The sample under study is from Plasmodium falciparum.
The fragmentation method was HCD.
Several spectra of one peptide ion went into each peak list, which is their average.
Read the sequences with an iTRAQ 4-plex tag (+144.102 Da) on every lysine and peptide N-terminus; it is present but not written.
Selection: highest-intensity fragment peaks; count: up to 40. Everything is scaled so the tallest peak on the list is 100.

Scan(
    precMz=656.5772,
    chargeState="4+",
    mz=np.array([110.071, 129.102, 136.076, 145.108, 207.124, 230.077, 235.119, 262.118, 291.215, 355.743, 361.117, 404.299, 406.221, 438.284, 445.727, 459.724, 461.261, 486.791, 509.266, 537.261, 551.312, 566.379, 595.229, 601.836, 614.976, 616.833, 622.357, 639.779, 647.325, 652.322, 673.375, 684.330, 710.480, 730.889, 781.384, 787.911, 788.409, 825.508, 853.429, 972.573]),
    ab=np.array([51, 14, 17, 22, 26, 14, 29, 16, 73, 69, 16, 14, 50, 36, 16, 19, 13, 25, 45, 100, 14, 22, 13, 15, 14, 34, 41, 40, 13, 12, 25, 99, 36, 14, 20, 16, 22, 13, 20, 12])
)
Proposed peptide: FNMFPHMNDIMEFDKFK
Assignment confidence: high
Molecular formula: C113[13C]9H179N26[15N]3O29S3
Order not fixed by the main ion series: F1-N2
Annotated peaks: 110.071 Imm-H; 145.108 cleaved tag; 207.124 int PH-28; 230.077 int ND; 235.119 int PH; 291.215 y1; 355.743 y3(2+); 361.117 int MND; 406.221 b2; 438.284 y2; 459.724 b6(2+); 486.791 y5(2+); 509.266 a3; 537.261 b3; 551.312 y6(2+); 595.229 int PHMND; 614.976 y12(3+); 616.833 y7(2+); 639.779 b9(2+); 647.325 y13(3+); 652.322 p-17(4+); 673.375 y8(2+); 684.330 b4; 710.480 y3; 730.889 y9(2+); 781.384 b5; 787.911 y10(2+); 788.409 y10(2+) M+1; 825.508 y4; 853.429 y11(2+); 972.573 y5